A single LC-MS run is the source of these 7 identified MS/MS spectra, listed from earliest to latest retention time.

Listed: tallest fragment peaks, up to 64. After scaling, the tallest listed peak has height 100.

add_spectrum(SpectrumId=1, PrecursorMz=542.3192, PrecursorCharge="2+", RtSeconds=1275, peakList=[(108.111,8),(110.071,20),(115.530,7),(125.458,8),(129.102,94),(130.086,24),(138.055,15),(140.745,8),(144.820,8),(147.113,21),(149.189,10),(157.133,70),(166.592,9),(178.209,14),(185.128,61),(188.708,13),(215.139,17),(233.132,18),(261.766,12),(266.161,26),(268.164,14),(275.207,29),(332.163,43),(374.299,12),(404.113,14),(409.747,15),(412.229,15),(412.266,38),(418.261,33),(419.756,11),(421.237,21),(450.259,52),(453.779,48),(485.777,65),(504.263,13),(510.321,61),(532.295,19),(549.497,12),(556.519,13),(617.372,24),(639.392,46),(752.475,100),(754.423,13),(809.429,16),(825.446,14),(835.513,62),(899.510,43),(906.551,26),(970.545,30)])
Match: IAM[Oxidation]INIHKK
Match confidence: almost certain
Formula: C48H86N14O12S | Calculated monoisotopic mass: 1082.6270 Da | Bond coverage: 7 of 8 | Organism: Flavobacterium johnsoniae | Observed mass: 1082.624 Da | Order taken from the database: N5-I6
Fragment annotation:
| m/z | ion |
|---|---|
| 752.475 | y6 |
| 129.102 | y1-H2O |
| 157.133 | a2 |
| 485.777 | y8^2+ |
| 835.513 | y7-CH4SO |
| 185.128 | b2 |
| 510.321 | precursor-CH4SO^2+ |
| 450.259 | y7^2+ |
| 453.779 | y8-CH4SO^2+ |
| 639.392 | y5 |
| 899.510 | y7 |
| 332.163 | b3 |
| 412.266 | y3 |
| 418.261 | y7-CH4SO^2+ |
| 970.545 | y8 |
| 275.207 | y2 |
| 266.161 | HK internal |
| 906.551 | y8-CH4SO |
| 130.086 | y1-NH3 |
| 147.113 | y1 |
| 110.071 | imm H |
| 809.429 | b7 |
| 268.164 | b3-CH4SO |

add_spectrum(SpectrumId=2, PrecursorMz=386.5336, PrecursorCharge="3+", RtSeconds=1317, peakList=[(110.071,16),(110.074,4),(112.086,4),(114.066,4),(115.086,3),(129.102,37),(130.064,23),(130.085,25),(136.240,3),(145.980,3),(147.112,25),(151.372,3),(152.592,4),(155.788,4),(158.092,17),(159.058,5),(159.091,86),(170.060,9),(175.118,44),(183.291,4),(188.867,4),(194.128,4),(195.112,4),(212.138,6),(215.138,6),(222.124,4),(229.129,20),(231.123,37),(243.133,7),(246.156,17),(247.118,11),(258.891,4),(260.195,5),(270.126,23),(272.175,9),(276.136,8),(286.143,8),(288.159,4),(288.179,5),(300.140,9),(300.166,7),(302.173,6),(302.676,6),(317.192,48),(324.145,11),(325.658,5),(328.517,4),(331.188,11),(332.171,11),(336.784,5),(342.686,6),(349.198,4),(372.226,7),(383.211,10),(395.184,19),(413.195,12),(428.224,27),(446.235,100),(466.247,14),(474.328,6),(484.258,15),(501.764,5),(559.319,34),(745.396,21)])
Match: M[Oxidation]KHWIEAAR
Match confidence: almost certain
Formula: C51H80N16O13S | Calculated monoisotopic mass: 1156.5811 Da | Bond coverage: 7 of 8 | Organism: Flavobacterium johnsoniae | Observed mass: 1156.579 Da | Order taken from the database: M1-K2
Fragment annotation:
| m/z | ion |
|---|---|
| 446.235 | y4 |
| 159.091 | imm W |
| 317.192 | y3 |
| 175.118 | y1 |
| 559.319 | y5 |
| 428.224 | y4-H2O |
| 745.396 | y6 |
| 229.129 | y2-NH3 |
| 395.184 | b3-H2O |
| 158.092 | y1-NH3 |
| 246.156 | y2 |
| 110.071 | imm H |
| 413.195 | b3 |
| 324.145 | HW internal |
| 300.140 | b4^2+ |
| 276.136 | b2 |
| 300.166 | y3-NH3 |
| 243.133 | IE internal |
| 212.138 | b2-CH4SO |
| 215.138 | IE-CO internal |
| 349.198 | b3-CH4SO |
| 112.086 | imm R-NH3 |

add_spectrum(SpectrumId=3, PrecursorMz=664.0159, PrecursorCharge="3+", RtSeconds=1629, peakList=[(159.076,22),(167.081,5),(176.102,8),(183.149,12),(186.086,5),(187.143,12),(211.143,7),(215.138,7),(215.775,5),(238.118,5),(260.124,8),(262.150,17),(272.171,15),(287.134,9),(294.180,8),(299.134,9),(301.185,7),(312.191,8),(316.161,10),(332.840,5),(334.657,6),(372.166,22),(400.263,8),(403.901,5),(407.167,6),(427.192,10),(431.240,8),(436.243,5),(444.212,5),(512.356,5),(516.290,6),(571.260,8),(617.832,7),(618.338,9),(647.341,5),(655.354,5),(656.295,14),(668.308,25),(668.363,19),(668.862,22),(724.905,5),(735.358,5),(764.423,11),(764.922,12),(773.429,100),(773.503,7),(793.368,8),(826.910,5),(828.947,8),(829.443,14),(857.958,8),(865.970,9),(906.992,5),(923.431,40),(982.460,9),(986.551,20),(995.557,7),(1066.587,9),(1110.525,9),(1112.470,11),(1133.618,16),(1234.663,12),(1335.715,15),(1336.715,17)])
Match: SATGQPITTFSSHFKKPR
Match confidence: highly likely
Formula: C89H140N26O26 | Calculated monoisotopic mass: 1989.0432 Da | Bond coverage: 10 of 17 | Organism: Flavobacterium johnsoniae | Observed mass: 1989.026 Da | Order taken from the database: S1-A2, G4-Q5, S11-K15, P17-R18
Fragment annotation:
| m/z | ion |
|---|---|
| 773.429 | y13^2+ |
| 159.076 | b2 |
| 668.862 | y11^2+ isotope |
| 372.166 | SHF internal |
| 986.551 | y8 |
| 668.363 | y11^2+ |
| 1336.715 | y11 isotope |
| 1133.618 | y9 |
| 1335.715 | y11 |
| 272.171 | y2 |
| 829.443 | y14-NH3^2+ isotope |
| 187.143 | IT-CO internal |
| 1234.663 | y10 |
| 764.922 | y13-NH3^2+ |
| 183.149 | PI-CO internal |
| 764.423 | y13-H2O^2+ |
| 427.192 | b5-H2O |
| 287.134 | TGQ internal |
| 865.970 | y15^2+ |
| 618.338 | y10^2+ isotope |
| 299.134 | b4-H2O |
| 828.947 | y14-NH3^2+ |
| 400.263 | y3 |
| 312.191 | PIT internal |
| 260.124 | b3 |
| 294.180 | PIT-H2O internal |
| 617.832 | y10^2+ |
| 211.143 | PI internal |
| 215.138 | IT internal |
| 724.905 | y12^2+ |
| 186.086 | GQ internal |
| 647.341 | PITTFS internal |

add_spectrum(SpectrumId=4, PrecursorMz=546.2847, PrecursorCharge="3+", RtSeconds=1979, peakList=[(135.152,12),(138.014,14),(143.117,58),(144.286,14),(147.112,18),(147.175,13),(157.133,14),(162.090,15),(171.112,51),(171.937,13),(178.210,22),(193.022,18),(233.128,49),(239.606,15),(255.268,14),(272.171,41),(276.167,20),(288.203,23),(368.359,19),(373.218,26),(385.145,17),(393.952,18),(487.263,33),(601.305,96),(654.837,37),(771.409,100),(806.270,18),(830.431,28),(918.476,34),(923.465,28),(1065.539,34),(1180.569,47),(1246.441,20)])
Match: VAASKDFFGLNNTPR
Match confidence: almost certain
Formula: C73H113N21O22 | Calculated monoisotopic mass: 1635.8369 Da | Bond coverage: 11 of 14 | Organism: Flavobacterium johnsoniae | Observed mass: 1635.832 Da | Order taken from the database: V1-A2, A3-S4, P14-R15
Fragment annotation:
| m/z | ion |
|---|---|
| 771.409 | y7 |
| 601.305 | y5 |
| 143.117 | a2 |
| 171.112 | b2 |
| 1180.569 | y10 |
| 272.171 | y2 |
| 654.837 | y11^2+ |
| 918.476 | y8 |
| 1065.539 | y9 |
| 487.263 | y4 |
| 923.465 | b9 |
| 373.218 | y3 |

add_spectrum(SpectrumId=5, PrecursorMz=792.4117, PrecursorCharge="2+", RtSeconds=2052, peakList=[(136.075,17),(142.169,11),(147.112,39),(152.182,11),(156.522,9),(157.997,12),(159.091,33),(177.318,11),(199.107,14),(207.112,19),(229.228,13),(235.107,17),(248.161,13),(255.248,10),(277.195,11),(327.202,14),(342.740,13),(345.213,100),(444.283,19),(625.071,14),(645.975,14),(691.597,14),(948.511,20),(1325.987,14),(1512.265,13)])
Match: SFSWKNGVAYVPTK
Match confidence: highly likely
Formula: C75H110N18O20 | Calculated monoisotopic mass: 1582.8144 Da | Bond coverage: 6 of 13 | Organism: Flavobacterium johnsoniae | Observed mass: 1582.809 Da | Order taken from the database: S1-F2, S3-K5, N6-Y10
Fragment annotation:
| m/z | ion |
|---|---|
| 345.213 | y3 |
| 147.112 | y1 |
| 159.091 | imm W |
| 948.511 | y9 |
| 444.283 | y4 |
| 207.112 | a2 |
| 136.075 | imm Y |
| 235.107 | b2 |
| 327.202 | y3-H2O |
| 199.107 | PT internal |
| 248.161 | y2 |

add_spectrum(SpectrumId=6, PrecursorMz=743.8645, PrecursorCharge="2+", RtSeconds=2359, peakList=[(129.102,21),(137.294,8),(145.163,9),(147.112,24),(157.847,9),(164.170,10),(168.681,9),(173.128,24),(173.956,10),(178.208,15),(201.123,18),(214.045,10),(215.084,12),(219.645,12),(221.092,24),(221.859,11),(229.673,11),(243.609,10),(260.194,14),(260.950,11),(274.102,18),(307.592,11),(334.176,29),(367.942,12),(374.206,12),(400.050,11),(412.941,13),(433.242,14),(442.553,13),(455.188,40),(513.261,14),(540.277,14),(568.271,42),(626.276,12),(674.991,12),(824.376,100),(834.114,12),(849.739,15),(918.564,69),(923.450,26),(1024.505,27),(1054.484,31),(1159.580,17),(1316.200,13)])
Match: YGLVMVPTDNSYK
Match confidence: almost certain
Formula: C67H103N15O21S | Calculated monoisotopic mass: 1485.7174 Da | Bond coverage: 7 of 12 | Organism: Flavobacterium johnsoniae | Observed mass: 1485.714 Da | Order taken from the database: Y1-G2, P7-T8, D9-Y12
Fragment annotation:
| m/z | ion |
|---|---|
| 824.376 | y7 |
| 568.271 | y10-H2O^2+ |
| 1054.484 | y9 |
| 334.176 | b3 |
| 923.450 | y8 |
| 221.092 | b2 |
| 147.112 | y1 |
| 129.102 | y1-H2O |
| 433.242 | b4 |
| 626.276 | y5 |

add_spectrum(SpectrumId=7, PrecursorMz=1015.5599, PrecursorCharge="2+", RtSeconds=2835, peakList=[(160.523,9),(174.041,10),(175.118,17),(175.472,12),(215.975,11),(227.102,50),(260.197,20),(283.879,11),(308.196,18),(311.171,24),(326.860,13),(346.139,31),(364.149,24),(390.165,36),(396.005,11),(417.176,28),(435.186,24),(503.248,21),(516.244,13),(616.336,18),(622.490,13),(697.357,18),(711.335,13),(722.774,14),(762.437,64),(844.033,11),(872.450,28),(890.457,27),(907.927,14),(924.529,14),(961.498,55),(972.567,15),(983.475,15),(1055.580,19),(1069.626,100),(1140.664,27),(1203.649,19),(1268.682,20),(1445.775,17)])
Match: ESFAVDKIAPPIPEYILK
Match confidence: highly likely
Formula: C97H152N20O27 | Calculated monoisotopic mass: 2029.1136 Da | Bond coverage: 7 of 17 | Organism: Flavobacterium johnsoniae | Observed mass: 2029.105 Da | Order taken from the database: E1-F3, V5-I8, P11-I12, P13-I16, L17-K18
Fragment annotation:
| m/z | ion |
|---|---|
| 1069.626 | y9 |
| 762.437 | y6 |
| 961.498 | b9 |
| 227.102 | PE internal |
| 390.165 | PEY internal |
| 346.139 | b3-H2O |
| 417.176 | b4-H2O |
| 872.450 | b8-H2O |
| 890.457 | b8 |
| 1140.664 | y10 |
| 435.186 | b4 |
| 364.149 | b3 |
| 503.248 | IPEY internal |
| 1268.682 | b12 |
| 260.197 | y2 |
| 697.357 | PPIPEY internal |
| 308.196 | PPI internal |
| 616.336 | PEYIL internal |
| 972.567 | y8 |
| 516.244 | b5-H2O |

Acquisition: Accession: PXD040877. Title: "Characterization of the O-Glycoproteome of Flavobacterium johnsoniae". Organism: Flavobacterium johnsoniae UW101. Peptides were generated by digestion with trypsin. Acquisition instrument: Orbitrap Fusion Lumos.